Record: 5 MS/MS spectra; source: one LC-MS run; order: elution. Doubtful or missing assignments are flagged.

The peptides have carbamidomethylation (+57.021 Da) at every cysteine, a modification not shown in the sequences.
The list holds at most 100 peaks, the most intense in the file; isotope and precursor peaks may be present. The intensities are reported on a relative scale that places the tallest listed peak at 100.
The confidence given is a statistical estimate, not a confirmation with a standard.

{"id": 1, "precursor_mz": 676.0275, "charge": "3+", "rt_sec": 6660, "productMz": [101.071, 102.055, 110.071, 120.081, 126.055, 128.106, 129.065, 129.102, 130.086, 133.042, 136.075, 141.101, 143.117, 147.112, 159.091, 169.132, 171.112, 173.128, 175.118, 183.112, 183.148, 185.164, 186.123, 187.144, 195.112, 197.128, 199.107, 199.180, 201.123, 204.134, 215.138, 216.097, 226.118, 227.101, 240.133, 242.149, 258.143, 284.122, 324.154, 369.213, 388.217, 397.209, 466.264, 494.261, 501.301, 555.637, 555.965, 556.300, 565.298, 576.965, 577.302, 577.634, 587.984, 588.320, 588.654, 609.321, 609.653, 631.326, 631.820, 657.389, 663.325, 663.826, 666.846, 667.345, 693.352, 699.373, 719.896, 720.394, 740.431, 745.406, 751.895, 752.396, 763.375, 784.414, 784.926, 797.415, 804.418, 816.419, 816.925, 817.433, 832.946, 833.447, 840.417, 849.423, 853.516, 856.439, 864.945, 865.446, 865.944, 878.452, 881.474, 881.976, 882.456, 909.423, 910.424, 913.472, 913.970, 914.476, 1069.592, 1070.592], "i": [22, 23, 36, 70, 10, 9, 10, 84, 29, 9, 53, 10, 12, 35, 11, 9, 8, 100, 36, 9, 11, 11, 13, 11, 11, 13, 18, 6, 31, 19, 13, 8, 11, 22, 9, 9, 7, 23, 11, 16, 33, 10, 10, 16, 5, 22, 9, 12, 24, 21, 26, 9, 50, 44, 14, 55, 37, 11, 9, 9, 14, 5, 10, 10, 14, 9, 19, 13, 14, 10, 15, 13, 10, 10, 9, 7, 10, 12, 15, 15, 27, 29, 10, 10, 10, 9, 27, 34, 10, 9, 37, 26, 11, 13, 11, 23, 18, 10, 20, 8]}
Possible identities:
1) SIPPEGLAQSELM[Oxidation]RLPSGK | 0.99
Fragment matches: 147.11 -> y1 | 204.13 -> y2 | 388.22 -> y4 | 501.30 -> y5 | 631.33 -> y11 2+ | 666.85 -> y12 2+ | 751.90 -> y14 2+ | 816.42 -> y15 2+ | 864.95 -> y16 2+ | 576.97 -> y16 3+ | 913.47 -> y17 2+ | 609.32 -> y17 3+ | 201.12 -> b2 | 763.38 -> b14 2+ | 129.10 -> y1-H2O | 130.09 -> y1-NH3 | 186.12 -> y2-H2O | 242.15 -> y5-H2O 2+ | 740.43 -> y7-CH4SO | 853.52 -> y8-CH4SO | 1069.59 -> y10-CH4SO | 719.90 -> y14-CH4SO 2+ | 832.95 -> y16-CH4SO 2+ | 856.44 -> y16-NH3 2+ | 881.47 -> y17-CH4SO 2+ | 183.11 -> b2-H2O | 173.13 -> a2 | 284.12 -> internal PEG | 324.15 -> internal PPE | 494.26 -> internal PPEGL | 565.30 -> internal PPEGLA | 101.07 -> immonium Q | 102.06 -> immonium E | 577.30 -> y16 3+ 13C | 577.63 -> y16 3+ 13C2 | 609.65 -> y17 3+ 13C | 667.35 -> y12 2+ 13C | 720.39 -> y14-CH4SO 2+ 13C | 752.40 -> y14 2+ 13C | 816.93 -> y15 2+ 13C | 817.43 -> y15 2+ 13C2 | 833.45 -> y16-CH4SO 2+ 13C | 865.45 -> y16 2+ 13C | 865.94 -> y16 2+ 13C2 | 881.98 -> y17-CH4SO 2+ 13C | 913.97 -> y17 2+ 13C | 914.48 -> y17 2+ 13C2 | 1070.59 -> y10-CH4SO 13C

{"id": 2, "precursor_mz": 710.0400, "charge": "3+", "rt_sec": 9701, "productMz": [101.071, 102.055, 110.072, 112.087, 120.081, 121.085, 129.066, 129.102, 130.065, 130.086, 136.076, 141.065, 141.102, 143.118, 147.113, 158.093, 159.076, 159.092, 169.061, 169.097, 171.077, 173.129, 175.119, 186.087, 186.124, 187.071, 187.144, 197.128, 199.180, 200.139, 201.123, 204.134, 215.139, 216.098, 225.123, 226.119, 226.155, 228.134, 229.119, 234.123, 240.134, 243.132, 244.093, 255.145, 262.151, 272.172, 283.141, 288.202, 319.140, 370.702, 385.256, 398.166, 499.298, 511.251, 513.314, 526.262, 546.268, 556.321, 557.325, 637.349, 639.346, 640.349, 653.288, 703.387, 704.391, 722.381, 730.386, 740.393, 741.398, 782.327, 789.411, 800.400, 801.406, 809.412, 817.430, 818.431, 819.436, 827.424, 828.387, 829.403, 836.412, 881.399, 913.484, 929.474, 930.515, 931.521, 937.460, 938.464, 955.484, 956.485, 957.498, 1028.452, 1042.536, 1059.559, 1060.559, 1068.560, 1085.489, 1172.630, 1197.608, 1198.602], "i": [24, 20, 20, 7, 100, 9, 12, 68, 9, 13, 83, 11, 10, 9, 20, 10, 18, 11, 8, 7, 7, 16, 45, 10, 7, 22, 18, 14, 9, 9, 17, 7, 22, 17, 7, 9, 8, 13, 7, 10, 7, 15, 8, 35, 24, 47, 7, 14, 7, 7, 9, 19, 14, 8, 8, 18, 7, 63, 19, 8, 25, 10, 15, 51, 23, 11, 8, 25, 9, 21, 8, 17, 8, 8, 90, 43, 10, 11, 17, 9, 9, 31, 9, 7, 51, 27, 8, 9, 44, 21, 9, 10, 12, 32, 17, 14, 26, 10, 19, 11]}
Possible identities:
1) KPANDITSQLEINFGNLPR at M+1 | 0.90
Fragment matches: 175.12 -> y1 | 272.17 -> y2 | 385.26 -> y3 | 499.30 -> y4 | 556.32 -> y5 | 703.39 -> y6 | 817.43 -> y7 | 930.52 -> y8 | 1059.56 -> y9 | 226.16 -> b2 | 526.26 -> b5 | 639.35 -> b6 | 740.39 -> b7 | 370.70 -> b7 2+ | 827.42 -> b8 | 955.48 -> b9 | 1068.56 -> b10 | 1197.61 -> b11 | 158.09 -> y1-NH3 | 255.15 -> y2-NH3 | 800.40 -> y7-NH3 | 913.48 -> y8-NH3 | 1042.54 -> y9-NH3 | 722.38 -> b7-H2O | 809.41 -> b8-H2O | 938.46 -> b9-NH3 | 141.10 -> internal PA-CO | 169.10 -> internal PA | 186.09 -> internal AN | 187.14 -> internal IT-CO | 197.13 -> internal IT-H2O | 200.14 -> internal IN-CO | 201.12 -> internal DI-CO | 215.14 -> internal IT | 216.10 -> internal SQ | 225.12 -> internal LE-H2O | 228.13 -> internal IN | 229.12 -> internal DI | 243.13 -> internal LE | 283.14 -> internal PAN | 319.14 -> internal NFG | 398.17 -> internal PAND | 511.25 -> internal PANDI | 101.07 -> immonium Q | 102.06 -> immonium E | 112.09 -> immonium R-NH3 | 120.08 -> immonium F | 121.09 -> immonium F 13C | 557.33 -> y5 13C | 640.35 -> b6 13C | 704.39 -> y6 13C | 741.40 -> b7 13C | 801.41 -> y7-NH3 13C | 818.43 -> y7 13C | 819.44 -> y7 13C2 | 931.52 -> y8 13C | 956.49 -> b9 13C | 1060.56 -> y9 13C | 1198.60 -> b11 13C

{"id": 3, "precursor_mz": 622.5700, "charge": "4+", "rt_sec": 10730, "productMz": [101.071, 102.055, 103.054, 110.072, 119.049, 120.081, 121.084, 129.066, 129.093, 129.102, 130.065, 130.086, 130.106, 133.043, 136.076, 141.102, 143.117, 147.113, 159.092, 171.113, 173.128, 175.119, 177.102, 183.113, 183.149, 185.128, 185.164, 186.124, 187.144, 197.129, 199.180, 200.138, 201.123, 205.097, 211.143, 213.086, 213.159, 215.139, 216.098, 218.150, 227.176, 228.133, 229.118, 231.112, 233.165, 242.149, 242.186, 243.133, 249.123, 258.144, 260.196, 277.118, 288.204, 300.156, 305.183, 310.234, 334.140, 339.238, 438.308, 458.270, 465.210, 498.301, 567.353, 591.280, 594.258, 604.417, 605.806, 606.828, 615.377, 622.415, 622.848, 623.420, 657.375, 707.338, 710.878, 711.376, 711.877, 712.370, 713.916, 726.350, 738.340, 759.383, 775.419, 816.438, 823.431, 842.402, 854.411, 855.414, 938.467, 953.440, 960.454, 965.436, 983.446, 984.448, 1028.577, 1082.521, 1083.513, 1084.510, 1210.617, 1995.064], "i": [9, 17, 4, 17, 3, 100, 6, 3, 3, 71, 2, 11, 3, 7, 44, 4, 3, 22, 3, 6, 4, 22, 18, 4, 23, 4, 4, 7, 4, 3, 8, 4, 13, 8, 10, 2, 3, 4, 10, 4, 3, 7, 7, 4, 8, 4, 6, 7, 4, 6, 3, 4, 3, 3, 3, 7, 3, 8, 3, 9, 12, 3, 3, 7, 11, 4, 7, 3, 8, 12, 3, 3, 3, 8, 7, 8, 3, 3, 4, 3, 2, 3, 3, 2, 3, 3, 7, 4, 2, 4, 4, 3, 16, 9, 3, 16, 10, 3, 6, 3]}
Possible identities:
1) GKEFEFSQLPLKVEFLECSAK at M+1 | 0.85
2) another sequence or form | 0.15
Fragment matches: 147.11 -> y1 | 218.15 -> y2 | 305.18 -> y3 | 465.21 -> y4 | 594.26 -> y5 | 707.34 -> y6 | 854.41 -> y7 | 983.45 -> y8 | 1082.52 -> y9 | 1210.62 -> y10 | 605.81 -> y10 2+ | 710.88 -> y12 2+ | 186.12 -> b2 | 591.28 -> b5 | 738.34 -> b6 | 953.44 -> b8 | 129.10 -> y1-H2O | 130.09 -> y1-NH3 | 200.14 -> y2-H2O | 201.12 -> y2-NH3 | 965.44 -> y8-H2O | 339.24 -> internal PLK | 438.31 -> internal PLKV | 567.35 -> internal PLKVE | 101.07 -> immonium Q | 102.06 -> immonium E | 120.08 -> immonium F | 133.04 -> immonium C(cam) | 121.08 -> immonium F 13C | 130.11 -> y1-H2O 13C | 711.38 -> y12 2+ 13C | 711.88 -> y12 2+ 13C2 | 855.41 -> y7 13C | 984.45 -> y8 13C

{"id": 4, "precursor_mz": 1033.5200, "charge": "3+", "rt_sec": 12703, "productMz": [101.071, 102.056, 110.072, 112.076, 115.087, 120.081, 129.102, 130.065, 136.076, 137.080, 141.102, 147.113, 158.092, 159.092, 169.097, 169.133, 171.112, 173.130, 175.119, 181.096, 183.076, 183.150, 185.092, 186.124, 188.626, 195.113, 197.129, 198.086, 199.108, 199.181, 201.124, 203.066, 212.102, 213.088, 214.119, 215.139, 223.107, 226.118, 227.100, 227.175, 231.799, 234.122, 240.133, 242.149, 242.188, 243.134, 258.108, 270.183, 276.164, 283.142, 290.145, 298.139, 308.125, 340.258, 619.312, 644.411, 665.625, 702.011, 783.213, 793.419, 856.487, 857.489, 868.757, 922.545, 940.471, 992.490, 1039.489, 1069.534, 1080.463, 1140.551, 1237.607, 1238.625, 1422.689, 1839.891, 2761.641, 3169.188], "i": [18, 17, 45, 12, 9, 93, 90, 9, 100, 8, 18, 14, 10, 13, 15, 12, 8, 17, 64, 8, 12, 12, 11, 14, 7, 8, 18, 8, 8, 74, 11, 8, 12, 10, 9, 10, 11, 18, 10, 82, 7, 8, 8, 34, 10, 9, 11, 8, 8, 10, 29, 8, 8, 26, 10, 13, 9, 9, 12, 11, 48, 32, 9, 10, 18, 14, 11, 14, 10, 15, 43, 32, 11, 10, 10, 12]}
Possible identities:
1) LLLLQDCGVHVQ[Deamidated]VAEGGAPAEFYLQVDR | 0.35
2) LLLLQ[Deamidated]DCGVHVQVAEGGAPAEFYLQVDR | 0.35
3) LLLLQDCGVHVQVAEGGAPAEFYLQVDR at M+1 | 0.20
Fragment matches under the best match: 175.12 -> y1 | 290.15 -> y2 | 195.11 -> y3 2+ | 793.42 -> y6 | 940.47 -> y7 | 1069.53 -> y8 | 1140.55 -> y9 | 1237.61 -> y10 | 619.31 -> y10 2+ | 1422.69 -> y13 | 227.18 -> b2 | 340.26 -> b3 | 158.09 -> y1-NH3 | 199.18 -> a2 | 141.10 -> internal AP-CO | 169.10 -> internal AP | 171.11 -> internal VA | 226.12 -> internal GAP | 240.13 -> internal APA | 242.15 -> internal LQ | 258.11 -> internal AEG | 283.14 -> internal GGAP | 298.14 -> internal PAE | 101.07 -> immonium Q | 102.06 -> immonium E | 110.07 -> immonium H | 120.08 -> immonium F | 136.08 -> immonium Y | 137.08 -> immonium Y 13C

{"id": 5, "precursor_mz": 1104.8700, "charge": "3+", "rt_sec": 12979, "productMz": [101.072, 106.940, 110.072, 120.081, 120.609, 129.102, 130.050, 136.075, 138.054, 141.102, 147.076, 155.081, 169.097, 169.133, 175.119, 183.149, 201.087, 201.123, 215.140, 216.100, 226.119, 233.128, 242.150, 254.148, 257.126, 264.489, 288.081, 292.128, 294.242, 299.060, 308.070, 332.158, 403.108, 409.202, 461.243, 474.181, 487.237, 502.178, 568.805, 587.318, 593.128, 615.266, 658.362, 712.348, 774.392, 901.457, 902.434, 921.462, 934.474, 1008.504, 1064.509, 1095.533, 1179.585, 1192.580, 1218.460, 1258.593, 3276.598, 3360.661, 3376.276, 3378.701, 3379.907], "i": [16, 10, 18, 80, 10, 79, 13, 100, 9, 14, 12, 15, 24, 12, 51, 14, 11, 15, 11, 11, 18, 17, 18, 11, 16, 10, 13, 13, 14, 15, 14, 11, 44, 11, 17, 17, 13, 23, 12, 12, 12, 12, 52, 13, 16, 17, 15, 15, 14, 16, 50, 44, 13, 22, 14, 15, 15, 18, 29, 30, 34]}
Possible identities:
1) DGDDVIIIGVFKGESDPAYQQYQDAANNLR at M+1 | 0.90
Fragment matches: 175.12 -> y1 | 587.32 -> y5 | 658.36 -> y6 | 901.46 -> y8 | 1064.51 -> y9 | 1192.58 -> y10 | 288.08 -> b3 | 403.11 -> b4 | 502.18 -> b5 | 615.27 -> b6 | 474.18 -> a5 | 257.13 -> internal AAN | 332.16 -> internal PAY | 101.07 -> immonium Q | 120.08 -> immonium F | 136.08 -> immonium Y

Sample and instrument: Sample species: Homo sapiens. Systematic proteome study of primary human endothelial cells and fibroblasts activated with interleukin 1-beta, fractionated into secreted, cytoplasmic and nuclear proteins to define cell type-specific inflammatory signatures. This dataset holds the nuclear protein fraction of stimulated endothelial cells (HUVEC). Cells stimulated with IL-1beta, fractionated into secreted, cytoplasmic and nuclear fractions; tryptic digests analysed by data-dependent bottom-up LC-MS/MS on a Q Exactive Orbitrap, label-free quantification with MaxQuant. The protease here was trypsin. Fragmentation used: HCD.